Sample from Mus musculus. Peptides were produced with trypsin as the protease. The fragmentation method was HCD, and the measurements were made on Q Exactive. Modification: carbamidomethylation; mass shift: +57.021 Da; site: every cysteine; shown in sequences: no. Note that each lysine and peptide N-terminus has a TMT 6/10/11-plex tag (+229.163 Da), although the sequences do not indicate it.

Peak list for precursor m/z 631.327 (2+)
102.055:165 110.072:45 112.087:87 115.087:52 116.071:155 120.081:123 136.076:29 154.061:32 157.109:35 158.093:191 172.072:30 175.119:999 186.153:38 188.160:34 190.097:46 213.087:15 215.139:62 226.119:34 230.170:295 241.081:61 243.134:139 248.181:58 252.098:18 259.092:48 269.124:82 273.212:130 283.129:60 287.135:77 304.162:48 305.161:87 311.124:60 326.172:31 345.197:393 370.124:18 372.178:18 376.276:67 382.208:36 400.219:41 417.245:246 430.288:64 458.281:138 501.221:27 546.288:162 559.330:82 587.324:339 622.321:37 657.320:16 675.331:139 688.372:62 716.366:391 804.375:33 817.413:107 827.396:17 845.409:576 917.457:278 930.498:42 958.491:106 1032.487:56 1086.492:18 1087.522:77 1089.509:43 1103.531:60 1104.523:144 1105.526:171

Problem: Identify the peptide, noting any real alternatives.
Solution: DLEEELER
Confidence: 99%

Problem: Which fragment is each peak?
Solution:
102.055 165 imm. E
110.072 45 ?
112.087 87 imm. R-NH3
115.087 52 ?
116.071 155 ?
120.081 123 ?
136.076 29 ?
154.061 32 ?
157.109 35 y1-H2O
158.093 191 y1-NH3
172.072 30 ?
175.119 999 y1
186.153 38 ?
188.160 34 ?
190.097 46 ?
213.087 15 ?
215.139 62 internal LE-CO
226.119 34 ?
230.170 295 whole tag
241.081 61 internal EE-H2O
243.134 139 internal LE
248.181 58 ?
252.098 18 ?
259.092 48 internal EE
269.124 82 ?
273.212 130 ?
283.129 60 ?
287.135 77 y2-NH3
304.162 48 y2
305.161 87 ?
311.124 60 ?
326.172 31 ?
345.197 393 b1
370.124 18 ?
372.178 18 internal LEE
376.276 67 ?
382.208 36 ?
400.219 41 y3-NH3
417.245 246 y3
430.288 64 a2
458.281 138 b2
501.221 27 internal LEEE
546.288 162 y4
559.330 82 a3
587.324 339 b3
622.321 37 precursor-H2O 2+
657.320 16 y5-H2O
675.331 139 y5
688.372 62 a4
716.366 391 b4
804.375 33 y6
817.413 107 a5
827.396 17 b5-H2O
845.409 576 b5
917.457 278 y7
930.498 42 a6
958.491 106 b6
1032.487 56 ?
1086.492 18 ?
1087.522 77 ?
1089.509 43 ?
1103.531 60 ?
1104.523 144 ?
1105.526 171 ?

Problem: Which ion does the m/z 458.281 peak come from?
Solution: The peak at m/z 458.281 belongs to b2, i.e. the first 2 residues (DL), charge 1+.

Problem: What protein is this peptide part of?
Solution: Melanoma inhibitory activity protein 2 (Mia2, Q91ZV0), residues 1032 to 1039.

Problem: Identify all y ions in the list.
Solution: y1, y2, y3, y4, y5, y6 and y7.